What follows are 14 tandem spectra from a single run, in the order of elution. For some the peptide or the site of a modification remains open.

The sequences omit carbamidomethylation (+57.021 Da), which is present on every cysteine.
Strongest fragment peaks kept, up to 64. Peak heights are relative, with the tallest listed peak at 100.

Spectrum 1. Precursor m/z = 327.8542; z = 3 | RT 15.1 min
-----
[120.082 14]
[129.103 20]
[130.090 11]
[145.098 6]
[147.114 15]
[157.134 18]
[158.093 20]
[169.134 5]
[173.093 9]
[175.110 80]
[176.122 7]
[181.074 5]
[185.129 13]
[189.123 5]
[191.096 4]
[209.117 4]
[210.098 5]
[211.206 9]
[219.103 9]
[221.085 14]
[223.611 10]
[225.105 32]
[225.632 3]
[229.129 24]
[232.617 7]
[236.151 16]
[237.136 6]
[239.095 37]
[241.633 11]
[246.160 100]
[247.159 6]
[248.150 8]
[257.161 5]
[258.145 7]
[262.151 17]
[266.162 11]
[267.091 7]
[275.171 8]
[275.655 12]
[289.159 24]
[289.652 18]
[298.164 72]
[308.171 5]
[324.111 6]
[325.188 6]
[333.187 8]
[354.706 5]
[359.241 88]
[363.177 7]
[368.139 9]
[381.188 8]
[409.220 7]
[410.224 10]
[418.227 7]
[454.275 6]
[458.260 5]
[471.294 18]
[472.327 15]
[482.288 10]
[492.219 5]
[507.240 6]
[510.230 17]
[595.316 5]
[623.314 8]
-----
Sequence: HKDELIAR (prob. 0.95)
Peaks accounted for:
246.160,y2
359.241,y3
472.327,y4
266.162,b2
381.188,b3
191.096,b3++
510.230,b4
623.314,b5
158.093,y1-NH3
229.129,y2-NH3
248.150,b2-H2O
363.177,b3-H2O
492.219,b4-H2O
595.316,a5

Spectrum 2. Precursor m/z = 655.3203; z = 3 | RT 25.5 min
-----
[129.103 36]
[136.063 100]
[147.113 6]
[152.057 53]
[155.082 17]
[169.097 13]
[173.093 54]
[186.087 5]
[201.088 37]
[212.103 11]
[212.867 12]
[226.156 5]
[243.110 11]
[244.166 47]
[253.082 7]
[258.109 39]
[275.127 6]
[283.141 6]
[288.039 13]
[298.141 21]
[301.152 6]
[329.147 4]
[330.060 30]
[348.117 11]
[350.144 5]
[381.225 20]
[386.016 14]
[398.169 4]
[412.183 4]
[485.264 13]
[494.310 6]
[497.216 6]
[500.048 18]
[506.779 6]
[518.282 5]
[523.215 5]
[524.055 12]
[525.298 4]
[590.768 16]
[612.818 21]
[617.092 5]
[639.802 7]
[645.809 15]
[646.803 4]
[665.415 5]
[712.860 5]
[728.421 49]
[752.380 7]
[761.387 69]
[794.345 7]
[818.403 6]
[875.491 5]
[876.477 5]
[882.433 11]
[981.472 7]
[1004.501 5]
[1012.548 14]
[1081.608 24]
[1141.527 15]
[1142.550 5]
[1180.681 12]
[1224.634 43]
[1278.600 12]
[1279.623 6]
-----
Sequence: AEGANPAEPDHFPIHHPK (prob. 0.99)
Peaks accounted for:
147.113,y1
244.166,y2
381.225,y3
518.282,y4
728.421,y6
875.491,y7
1012.548,y8
506.779,y8++
1224.634,y10
612.818,y10++
712.860,y12++
761.387,y13++
818.403,y14++
882.433,y16++
201.088,b2
258.109,b3
329.147,b4
129.103,y1-H2O
226.156,y2-H2O
752.380,y13-H2O++
523.215,b6-NH3
173.093,a2
301.152,a4
169.097,internal-PA
186.087,internal-AN
212.103,internal-NP
243.110,internal-GAN
275.127,internal-HH
283.141,internal-ANP
298.141,internal-PAE
350.144,internal-PDH
412.183,internal-NPAE
485.264,internal-PIHH
497.216,internal-PDHF

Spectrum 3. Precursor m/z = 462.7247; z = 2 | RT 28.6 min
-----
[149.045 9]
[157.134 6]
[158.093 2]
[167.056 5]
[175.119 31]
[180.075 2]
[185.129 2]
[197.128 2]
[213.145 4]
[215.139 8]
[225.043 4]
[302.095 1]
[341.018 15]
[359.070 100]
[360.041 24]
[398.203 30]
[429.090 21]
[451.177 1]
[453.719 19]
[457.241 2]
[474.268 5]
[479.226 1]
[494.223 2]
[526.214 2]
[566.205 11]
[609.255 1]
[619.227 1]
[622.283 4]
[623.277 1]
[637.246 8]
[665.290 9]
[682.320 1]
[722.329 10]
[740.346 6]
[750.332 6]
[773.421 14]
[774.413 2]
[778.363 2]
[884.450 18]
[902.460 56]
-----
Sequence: ELGEDAIR + a sodium ion in place of a proton (+21.982 Da) (site open) (prob. 0.90)
Peaks accounted for:
175.119,y1
474.268,y4
773.421,y7
451.177,b4
566.205,b5
637.246,b6
750.332,b7
158.093,y1-NH3
457.241,y4-NH3
619.227,b6-H2O
609.255,a6
453.719,parent-H2O++

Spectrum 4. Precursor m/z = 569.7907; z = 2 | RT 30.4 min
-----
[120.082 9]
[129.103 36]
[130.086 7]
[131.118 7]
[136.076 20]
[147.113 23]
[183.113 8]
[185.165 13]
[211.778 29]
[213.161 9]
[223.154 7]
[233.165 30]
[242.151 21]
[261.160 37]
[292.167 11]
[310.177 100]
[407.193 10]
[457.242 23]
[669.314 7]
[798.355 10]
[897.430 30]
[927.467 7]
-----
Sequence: LQVEVGDTAGK + a sodium ion in place of a proton (+21.982 Da) (site open) (prob. 0.40); something unlisted (prob. 0.60)
Peaks accounted for:
147.113,y1
669.314,y7
798.355,y8
897.430,y9
242.151,b2
129.103,y1-H2O
130.086,y1-NH3

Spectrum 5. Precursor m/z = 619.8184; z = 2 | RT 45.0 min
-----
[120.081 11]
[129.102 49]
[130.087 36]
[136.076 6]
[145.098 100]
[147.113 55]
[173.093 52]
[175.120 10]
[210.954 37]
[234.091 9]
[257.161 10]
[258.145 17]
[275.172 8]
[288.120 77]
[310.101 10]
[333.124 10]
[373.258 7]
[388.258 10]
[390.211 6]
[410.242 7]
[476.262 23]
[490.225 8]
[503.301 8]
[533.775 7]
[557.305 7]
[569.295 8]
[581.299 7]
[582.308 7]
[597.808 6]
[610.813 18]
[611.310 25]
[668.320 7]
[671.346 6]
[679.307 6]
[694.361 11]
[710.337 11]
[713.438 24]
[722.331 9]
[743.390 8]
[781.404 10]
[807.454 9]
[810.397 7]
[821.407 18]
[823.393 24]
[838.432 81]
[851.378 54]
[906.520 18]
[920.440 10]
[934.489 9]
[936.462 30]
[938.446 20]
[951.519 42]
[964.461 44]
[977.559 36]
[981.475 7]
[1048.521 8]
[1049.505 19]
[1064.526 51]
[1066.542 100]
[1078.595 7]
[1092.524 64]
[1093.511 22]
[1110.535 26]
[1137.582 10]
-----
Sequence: TADLGIEELQK, carrying a sodium ion in place of a proton (+21.982 Da) at an undetermined site (prob. 0.90)
Peaks accounted for:
147.113,y1
275.172,y2
388.258,y3
668.320,y5
781.404,y6
838.432,y7
951.519,y8
476.262,y8++
1066.542,y9
533.775,y9++
1137.582,y10
569.295,y10++
173.093,b2
288.120,b3
851.378,b8
964.461,b9
1092.524,b10
129.102,y1-H2O
130.087,y1-NH3
257.161,y2-H2O
258.145,y2-NH3
821.407,y7-NH3
934.489,y8-NH3
145.098,a2
1064.526,a10
610.813,parent-H2O++
611.310,parent-NH3++

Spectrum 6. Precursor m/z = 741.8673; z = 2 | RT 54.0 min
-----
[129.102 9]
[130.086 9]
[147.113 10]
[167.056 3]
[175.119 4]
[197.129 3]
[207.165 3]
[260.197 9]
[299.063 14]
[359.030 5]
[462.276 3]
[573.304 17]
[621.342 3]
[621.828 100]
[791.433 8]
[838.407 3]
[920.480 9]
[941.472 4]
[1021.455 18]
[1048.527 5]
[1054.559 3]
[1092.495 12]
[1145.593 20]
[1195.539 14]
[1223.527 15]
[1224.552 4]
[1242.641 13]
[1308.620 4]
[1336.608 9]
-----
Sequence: GAGNEIQLTDAMLK, carrying a sodium ion in place of a proton (+21.982 Da) at an undetermined site (prob. 0.40); something unlisted (prob. 0.60)
Peaks accounted for:
147.113,y1
260.197,y2
462.276,y4
941.472,y8
1054.559,y9
1021.455,b10
1092.495,b11
1223.527,b12
1336.608,b13
129.102,y1-H2O
130.086,y1-NH3
1195.539,a12
1308.620,a13

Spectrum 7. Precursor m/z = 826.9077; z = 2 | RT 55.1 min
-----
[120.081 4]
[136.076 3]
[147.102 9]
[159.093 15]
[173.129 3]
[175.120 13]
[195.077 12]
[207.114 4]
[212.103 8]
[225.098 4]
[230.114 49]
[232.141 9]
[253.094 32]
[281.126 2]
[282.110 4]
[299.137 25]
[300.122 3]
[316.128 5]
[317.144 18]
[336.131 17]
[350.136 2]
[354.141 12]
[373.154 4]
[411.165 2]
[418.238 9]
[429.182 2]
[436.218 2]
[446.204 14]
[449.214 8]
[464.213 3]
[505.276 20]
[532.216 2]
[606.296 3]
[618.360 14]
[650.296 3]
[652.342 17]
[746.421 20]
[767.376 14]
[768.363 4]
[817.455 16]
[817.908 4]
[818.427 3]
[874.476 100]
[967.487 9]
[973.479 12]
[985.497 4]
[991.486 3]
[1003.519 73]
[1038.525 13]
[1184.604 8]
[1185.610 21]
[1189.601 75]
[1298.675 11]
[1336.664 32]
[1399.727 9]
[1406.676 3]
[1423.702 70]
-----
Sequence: TQSFWEGAQLSSVGR (prob. 0.99)
Peaks accounted for:
175.120,y1
232.141,y2
418.238,y4
505.276,y5
618.360,y6
746.421,y7
817.455,y8
874.476,y9
1003.519,y10
1189.601,y11
1336.664,y12
1423.702,y13
230.114,b2
317.144,b3
464.213,b4
650.296,b5
1406.676,y13-NH3
767.376,y14-H2O++
212.103,b2-H2O
299.137,b3-H2O
300.122,b3-NH3
446.204,b4-H2O
436.218,a4
817.908,parent-H2O++
316.128,internal-WE
373.154,internal-WEG
120.081,immonium F
159.093,immonium W

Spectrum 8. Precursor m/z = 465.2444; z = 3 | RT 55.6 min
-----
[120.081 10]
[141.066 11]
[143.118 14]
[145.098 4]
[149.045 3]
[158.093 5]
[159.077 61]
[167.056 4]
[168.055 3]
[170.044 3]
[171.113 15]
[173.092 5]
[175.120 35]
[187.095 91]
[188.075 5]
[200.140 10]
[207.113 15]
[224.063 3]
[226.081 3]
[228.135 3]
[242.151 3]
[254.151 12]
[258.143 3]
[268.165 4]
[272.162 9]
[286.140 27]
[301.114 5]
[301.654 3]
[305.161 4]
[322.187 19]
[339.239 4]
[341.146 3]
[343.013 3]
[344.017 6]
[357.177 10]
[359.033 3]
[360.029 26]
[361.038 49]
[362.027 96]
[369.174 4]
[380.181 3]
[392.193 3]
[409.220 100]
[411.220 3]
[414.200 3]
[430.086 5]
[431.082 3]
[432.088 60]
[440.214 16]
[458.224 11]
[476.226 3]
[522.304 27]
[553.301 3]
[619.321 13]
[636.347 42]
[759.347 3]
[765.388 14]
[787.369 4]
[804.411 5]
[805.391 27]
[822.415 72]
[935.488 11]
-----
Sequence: DAVATIGENISFR with an M+1 precursor (prob. 0.99)
Peaks accounted for:
175.120,y1
322.187,y2
409.220,y3
522.304,y4
636.347,y5
765.388,y6
822.415,y7
935.488,y8
286.140,b3
357.177,b4
458.224,b5
158.093,y1-NH3
305.161,y2-NH3
392.193,y3-NH3
619.321,y5-NH3
805.391,y7-NH3
440.214,b5-H2O
553.301,b6-H2O
159.077,a2
258.143,a3
143.118,internal-AV-CO
145.098,internal-AT-CO
171.113,internal-AV
173.092,internal-AT
200.140,internal-NI-CO
228.135,internal-NI
242.151,internal-AVA
254.151,internal-VAT-H2O
272.162,internal-VAT
301.114,internal-GEN
414.200,internal-IGEN
120.081,immonium F

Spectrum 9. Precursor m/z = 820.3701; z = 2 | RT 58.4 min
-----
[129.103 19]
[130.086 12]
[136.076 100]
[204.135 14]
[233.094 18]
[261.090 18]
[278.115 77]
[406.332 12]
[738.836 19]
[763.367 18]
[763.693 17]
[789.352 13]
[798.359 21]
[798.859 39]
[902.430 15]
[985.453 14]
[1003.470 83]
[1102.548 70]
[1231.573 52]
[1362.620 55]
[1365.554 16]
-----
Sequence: YNMEVTLEEAYAGK and a sodium ion in place of a proton (+21.982 Da), position not fixed by the fragments (prob. 0.90)
Peaks accounted for:
204.135,y2
789.352,y7
902.430,y8
1003.470,y9
1102.548,y10
1231.573,y11
1362.620,y12
738.836,y13++
278.115,b2
1365.554,b11
129.103,y1-H2O
130.086,y1-NH3
985.453,y9-H2O
261.090,b2-NH3
136.076,immonium Y

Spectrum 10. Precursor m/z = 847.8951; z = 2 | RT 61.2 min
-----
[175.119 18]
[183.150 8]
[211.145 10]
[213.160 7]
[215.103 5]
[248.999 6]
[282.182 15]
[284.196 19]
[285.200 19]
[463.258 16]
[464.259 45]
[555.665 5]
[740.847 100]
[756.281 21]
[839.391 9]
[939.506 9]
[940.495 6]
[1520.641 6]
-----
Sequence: VDAFGEDQYAIAFAR + a sodium ion in place of a proton (+21.982 Da) (site open) (prob. 0.40); something unlisted (prob. 0.60)
Peaks accounted for:
175.119,y1
464.259,y4
939.506,y8
740.847,y13++
215.103,b2
756.281,b7

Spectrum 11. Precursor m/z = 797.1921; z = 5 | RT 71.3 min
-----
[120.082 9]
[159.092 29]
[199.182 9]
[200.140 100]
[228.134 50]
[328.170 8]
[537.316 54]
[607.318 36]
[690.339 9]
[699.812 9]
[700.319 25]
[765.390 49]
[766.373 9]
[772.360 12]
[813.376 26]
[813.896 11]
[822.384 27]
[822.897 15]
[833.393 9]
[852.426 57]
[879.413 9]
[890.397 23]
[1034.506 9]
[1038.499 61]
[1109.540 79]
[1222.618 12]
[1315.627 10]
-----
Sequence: NISSGVAHVNSTFNNTMITITDAQGNAIAWSSAGAQGFK with an M+1 precursor (prob. 0.45); NISSGVAHVN[+0.9840]STFNNTMITITDAQGNAIAWSSAGAQGFK (prob. 0.10); something unlisted (prob. 0.45)
The extra dalton could be deamidation or an isotope peak.
Peaks accounted for under the best match:
607.318,y6
765.390,y8
852.426,y9
1038.499,y10
1109.540,y11
1222.618,y12
228.134,b2
766.373,b8
822.384,b16++
813.376,b16-H2O++
879.413,b17-NH3++
200.140,a2
120.082,immonium F
159.092,immonium W

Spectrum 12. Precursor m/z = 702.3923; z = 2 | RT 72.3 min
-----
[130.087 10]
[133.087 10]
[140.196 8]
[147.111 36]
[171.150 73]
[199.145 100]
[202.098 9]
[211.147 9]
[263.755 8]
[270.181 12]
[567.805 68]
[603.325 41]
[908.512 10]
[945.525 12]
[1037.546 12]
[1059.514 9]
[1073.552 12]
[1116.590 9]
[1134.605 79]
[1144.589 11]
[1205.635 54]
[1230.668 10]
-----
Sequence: VVAPEALLEEALK with a sodium ion in place of a proton (+21.982 Da) (unlocalised) (prob. 0.90)
Peaks accounted for:
147.111,y1
908.512,y8
1037.546,y9
1134.605,y10
567.805,y10++
1205.635,y11
603.325,y11++
199.145,b2
270.181,b3
1073.552,b10
1144.589,b11
130.087,y1-NH3
1116.590,y10-H2O
171.150,a2

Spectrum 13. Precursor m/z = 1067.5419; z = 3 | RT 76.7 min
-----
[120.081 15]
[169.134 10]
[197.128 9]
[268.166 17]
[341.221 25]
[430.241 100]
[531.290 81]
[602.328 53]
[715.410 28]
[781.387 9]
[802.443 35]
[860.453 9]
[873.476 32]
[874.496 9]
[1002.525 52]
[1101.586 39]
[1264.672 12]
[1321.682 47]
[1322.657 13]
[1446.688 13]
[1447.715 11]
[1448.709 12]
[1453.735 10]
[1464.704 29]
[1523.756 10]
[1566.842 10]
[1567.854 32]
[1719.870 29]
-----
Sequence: QIGTVTSGGFGPSAGFPVAM[+15.9949]GYVEASLATPGTR with an M+1 precursor (prob. 0.85); something unlisted (prob. 0.15)
Peaks accounted for:
430.241,y4
531.290,y5
602.328,y6
715.410,y7
802.443,y8
873.476,y9
1002.525,y10
1101.586,y11
1264.672,y12
1321.682,y13
1464.704,b16
1446.688,b16-H2O
169.134,internal-PV-CO
197.128,internal-PV
268.166,internal-PVA
120.081,immonium F

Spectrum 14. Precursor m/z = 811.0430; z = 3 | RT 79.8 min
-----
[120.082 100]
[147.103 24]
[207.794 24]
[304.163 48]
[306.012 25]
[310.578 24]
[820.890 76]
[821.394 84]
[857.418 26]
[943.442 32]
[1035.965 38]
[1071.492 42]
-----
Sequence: AAFAWEDPFLLEEQLTEDER, carrying a sodium ion in place of a proton (+21.982 Da) at an undetermined site (prob. 0.30); something unlisted (prob. 0.70)
Peaks accounted for:
304.163,y2
820.890,y13++
1035.965,y16++
1071.492,y17++
120.082,immonium F
821.394,y13++ iso1

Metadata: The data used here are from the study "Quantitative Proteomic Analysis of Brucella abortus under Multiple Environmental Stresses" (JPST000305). The sample comes from Brucella abortus. Sample conditions: strain: 104-M; material: cells. Peptides were generated by digestion with trypsin. The measurements were made on Q Exactive.